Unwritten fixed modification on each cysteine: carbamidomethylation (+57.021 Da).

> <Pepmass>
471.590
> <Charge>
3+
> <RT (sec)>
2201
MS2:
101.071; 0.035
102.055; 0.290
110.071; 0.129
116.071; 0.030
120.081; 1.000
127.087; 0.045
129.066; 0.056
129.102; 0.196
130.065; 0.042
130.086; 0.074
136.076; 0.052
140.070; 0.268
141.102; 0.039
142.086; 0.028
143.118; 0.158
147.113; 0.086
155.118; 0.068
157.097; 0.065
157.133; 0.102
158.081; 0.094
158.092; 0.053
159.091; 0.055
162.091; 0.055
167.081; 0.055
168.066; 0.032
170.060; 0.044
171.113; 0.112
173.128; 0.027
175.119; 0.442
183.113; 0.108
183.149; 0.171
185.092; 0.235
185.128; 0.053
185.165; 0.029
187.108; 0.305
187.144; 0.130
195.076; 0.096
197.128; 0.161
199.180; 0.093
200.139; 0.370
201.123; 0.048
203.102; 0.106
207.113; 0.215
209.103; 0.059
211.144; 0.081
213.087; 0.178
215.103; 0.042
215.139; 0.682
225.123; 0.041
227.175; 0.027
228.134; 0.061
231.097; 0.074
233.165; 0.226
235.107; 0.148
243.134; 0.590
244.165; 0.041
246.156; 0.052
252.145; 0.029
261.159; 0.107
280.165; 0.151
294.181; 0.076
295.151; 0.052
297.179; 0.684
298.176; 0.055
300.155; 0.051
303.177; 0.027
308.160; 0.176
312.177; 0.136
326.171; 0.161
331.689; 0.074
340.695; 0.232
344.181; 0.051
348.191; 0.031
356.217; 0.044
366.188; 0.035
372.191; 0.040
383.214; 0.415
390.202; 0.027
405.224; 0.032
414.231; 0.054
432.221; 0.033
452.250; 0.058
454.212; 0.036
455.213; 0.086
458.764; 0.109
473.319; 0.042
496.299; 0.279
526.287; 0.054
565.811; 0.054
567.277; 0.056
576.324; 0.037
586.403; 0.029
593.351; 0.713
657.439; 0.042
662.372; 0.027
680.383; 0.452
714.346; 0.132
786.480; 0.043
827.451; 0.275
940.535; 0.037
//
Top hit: ETLEIFSPLAHR (confidence 0.99)
PTMs: none
Elemental formula: C64H101N17O19
Calculated monoisotopic mass: 1411.7460 Da
Matched intensity: 71%
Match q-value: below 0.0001
Protein match: guanosine-3',5'-bis(diphosphate) 3'-diphosphatase (spoT, B6EPJ4)
Position in protein: 161-172
Observed mass: 1411.748 Da
Order not fixed by the main ion series: E1-T2
Annotation: {"175.119": "y1", "312.177": "y2", "383.214": "y3", "496.299": "y4", "593.351": "y5", "297.179": "y5++", "680.383": "y6", "340.695": "y6++", "827.451": "y7", "414.231": "y7++", "940.535": "y8", "231.097": "b2", "344.181": "b3", "158.092": "y1-NH3", "295.151": "y2-NH3", "366.188": "y3-NH3", "576.324": "y5-NH3", "662.372": "y6-H2O", "331.689": "y6-H2O++", "405.224": "y7-H2O++", "526.287": "y9-H2O++", "213.087": "b2-H2O", "326.171": "b3-H2O", "455.213": "b4-H2O", "102.055": "a1", "203.102": "a2", "157.097": "int(SP-CO)", "157.133": "int(LA-CO)", "167.081": "int(SP-H2O)", "183.149": "int(PL-CO)", "185.092": "int(SP)", "185.128": "int(LA)", "187.144": "int(TL-CO)", "197.128": "int(TL-H2O)", "207.113": "int(FS-CO)", "209.103": "int(AH)", "211.144": "int(PL)", "215.139": "int(TL)", "225.123": "int(LE-H2O)", "233.165": "int(IF-CO)", "235.107": "int(FS)", "243.134": "int(LE)", "261.159": "int(IF)", "280.165": "int(SPL-H2O)", "298.176": "int(SPL)", "348.191": "int(IFS)", "356.217": "int(LEI)", "372.191": "int(EIF-H2O)", "390.202": "int(EIF)", "110.071": "immonium H", "120.081": "immonium F"}

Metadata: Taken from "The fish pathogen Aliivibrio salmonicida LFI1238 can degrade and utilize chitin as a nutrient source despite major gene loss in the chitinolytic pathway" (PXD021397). The sample was obtained from Aliivibrio salmonicida LFI1238. Conditions of this sample: strain: LFI1238; medium: minimal medium with 1% beta-chitin as sole carbon source; time: mid-exponential phase. Digestion: trypsin. For these measurements the instrument was Q Exactive and fragmentation was done by HCD.